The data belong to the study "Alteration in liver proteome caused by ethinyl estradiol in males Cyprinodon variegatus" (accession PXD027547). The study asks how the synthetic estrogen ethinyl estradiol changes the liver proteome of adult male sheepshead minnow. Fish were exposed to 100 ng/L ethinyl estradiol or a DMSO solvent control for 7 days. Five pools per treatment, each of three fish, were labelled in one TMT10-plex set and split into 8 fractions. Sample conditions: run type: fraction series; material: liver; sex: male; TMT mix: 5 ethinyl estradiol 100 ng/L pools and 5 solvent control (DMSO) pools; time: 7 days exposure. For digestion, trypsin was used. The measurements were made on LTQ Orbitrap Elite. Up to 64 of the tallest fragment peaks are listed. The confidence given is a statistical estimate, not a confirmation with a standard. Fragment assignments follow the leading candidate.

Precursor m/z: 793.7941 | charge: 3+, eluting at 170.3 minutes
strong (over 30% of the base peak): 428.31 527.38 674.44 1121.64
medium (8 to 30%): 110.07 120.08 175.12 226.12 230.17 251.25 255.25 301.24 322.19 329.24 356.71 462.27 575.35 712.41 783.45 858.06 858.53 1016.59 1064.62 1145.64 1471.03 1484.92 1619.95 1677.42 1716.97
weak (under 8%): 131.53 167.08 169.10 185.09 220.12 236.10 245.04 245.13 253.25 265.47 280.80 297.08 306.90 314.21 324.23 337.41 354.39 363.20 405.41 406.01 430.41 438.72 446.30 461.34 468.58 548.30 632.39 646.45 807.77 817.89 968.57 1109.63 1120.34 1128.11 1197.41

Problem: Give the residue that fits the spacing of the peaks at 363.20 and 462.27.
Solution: A difference of 99.07 is observed; it matches valine (V), residue mass 99.07.

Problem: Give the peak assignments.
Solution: 175.12 [y1]; 363.20 [y3]; 462.27 [y4]; 575.35 [y5]; 712.41 [y6]; 356.71 [y6^2]; 783.45 [y7]; 1064.62 [y10]; 1121.64 [y11]; 329.24 [b1]; 428.31 [b2]; 527.38 [b3]; 674.44 [b4]; 858.53 [b6]; 1016.59 [b8]; 1145.64 [b9]; 245.13 [y2-NH3]; 301.24 [a1]; 646.45 [a4]; 167.08 [int PS-H2O]; 169.10 [int PA]; 185.09 [int PS]; 226.12 [int GPA]; 314.21 [int LVT]; 322.19 [int LAH]; 110.07 [immonium H]; 120.08 [immonium F]; 230.17 [intact tag]

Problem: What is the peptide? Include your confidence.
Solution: (+229.16)-VVVFPSSAELGPALAHLVTSR
Conf.: 0.99

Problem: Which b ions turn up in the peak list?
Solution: b1, b2, b3, b4, b6, b8 and b9.

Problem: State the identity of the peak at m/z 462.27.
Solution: Peak m/z 462.27 -> y4: the last 4 residues (VTSR), charge 1+.

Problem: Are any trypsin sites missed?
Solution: Missed sites: 0.